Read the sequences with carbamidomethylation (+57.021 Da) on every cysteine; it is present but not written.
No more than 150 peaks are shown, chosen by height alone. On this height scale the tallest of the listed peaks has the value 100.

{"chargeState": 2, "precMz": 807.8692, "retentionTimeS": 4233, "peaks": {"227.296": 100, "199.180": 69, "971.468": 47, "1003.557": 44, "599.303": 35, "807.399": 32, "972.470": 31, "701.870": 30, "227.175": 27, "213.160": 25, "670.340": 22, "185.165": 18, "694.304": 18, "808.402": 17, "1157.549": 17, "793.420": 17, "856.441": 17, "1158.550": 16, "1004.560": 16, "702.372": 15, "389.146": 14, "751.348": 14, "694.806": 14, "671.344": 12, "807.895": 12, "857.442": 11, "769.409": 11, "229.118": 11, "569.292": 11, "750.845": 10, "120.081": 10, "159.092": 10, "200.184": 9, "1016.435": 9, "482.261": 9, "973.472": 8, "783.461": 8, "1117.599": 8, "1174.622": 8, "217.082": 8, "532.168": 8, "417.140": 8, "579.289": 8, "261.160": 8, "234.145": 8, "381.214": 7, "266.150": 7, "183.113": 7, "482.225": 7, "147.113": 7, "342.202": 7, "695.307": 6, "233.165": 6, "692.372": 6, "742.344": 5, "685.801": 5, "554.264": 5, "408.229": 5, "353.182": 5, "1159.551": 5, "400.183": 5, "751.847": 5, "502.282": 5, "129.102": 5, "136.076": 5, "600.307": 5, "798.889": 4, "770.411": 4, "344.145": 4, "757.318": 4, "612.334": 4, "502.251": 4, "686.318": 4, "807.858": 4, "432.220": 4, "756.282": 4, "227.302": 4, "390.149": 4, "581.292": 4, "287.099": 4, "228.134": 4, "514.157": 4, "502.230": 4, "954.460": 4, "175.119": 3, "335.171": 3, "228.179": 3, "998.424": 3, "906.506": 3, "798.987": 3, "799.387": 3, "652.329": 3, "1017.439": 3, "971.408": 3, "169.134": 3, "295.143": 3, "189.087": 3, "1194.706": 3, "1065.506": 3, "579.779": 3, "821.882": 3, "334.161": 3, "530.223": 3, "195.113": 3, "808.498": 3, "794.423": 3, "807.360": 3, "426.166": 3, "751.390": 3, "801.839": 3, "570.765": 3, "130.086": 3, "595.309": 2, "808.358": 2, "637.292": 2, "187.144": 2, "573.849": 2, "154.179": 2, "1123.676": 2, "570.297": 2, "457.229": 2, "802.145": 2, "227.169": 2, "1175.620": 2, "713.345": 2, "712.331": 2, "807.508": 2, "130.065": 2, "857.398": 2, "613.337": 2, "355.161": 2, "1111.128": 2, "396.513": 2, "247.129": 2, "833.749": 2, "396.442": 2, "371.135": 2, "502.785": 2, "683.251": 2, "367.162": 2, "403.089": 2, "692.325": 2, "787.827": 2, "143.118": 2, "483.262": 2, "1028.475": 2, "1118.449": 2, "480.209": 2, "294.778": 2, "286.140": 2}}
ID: IFFYDSENPPASEV
Confidence in the match: 0.90
Modifications: none; Theoretical neutral mass: 1613.7250 Da; Backbone bonds with an ion: 8 of 13; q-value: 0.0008; Protein: Serum paraoxonase/arylesterase 1 (PON1, P27169); Protein's organism: Homo sapiens; Measured neutral mass: 1613.724 Da; Order not shown by the fragments: I1-F2, Y4-D5, S6-E7, P10-A11, E13-V14
Ions assigned: 120.081 is imm. F | 136.076 is imm. Y | 229.118 is y2-H2O | 233.165 is a2 | 247.129 is y2 | 261.160 is b2 | 334.161 is y3 | 408.229 is b3 | 502.251 is y5 | 581.292 is y6-H2O | 599.303 is y6 | 600.307 is y6 13C | 686.318 is b5 | 713.345 is y7 | 998.424 is b8-H2O | 1016.435 is b8 | 1017.439 is b8 13C

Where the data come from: The biological source of the sample is Homo sapiens. Carotid endarterectomy specimens from symptomatic and asymptomatic patients were dissected into the maximally diseased plaque zone and adjacent marginal zones. Extracellular vesicles were isolated from each region and profiled by label-free proteomics alongside a subset of intact tissues. The aim is to see how the plaque vesicle proteome differs by symptom status and tissue region. Tissue was pulverised and extracted in RIPA buffer. EVs were isolated by collagenase digestion, size exclusion chromatography and density gradient ultracentrifugation. Digestion used the PreOmics iST kit (Lys-C/trypsin). Label-free LC-MS/MS was run on an Orbitrap Exploris 480. enzyme=trypsin. Spectra from Orbitrap Exploris 480, fragmentation method HCD.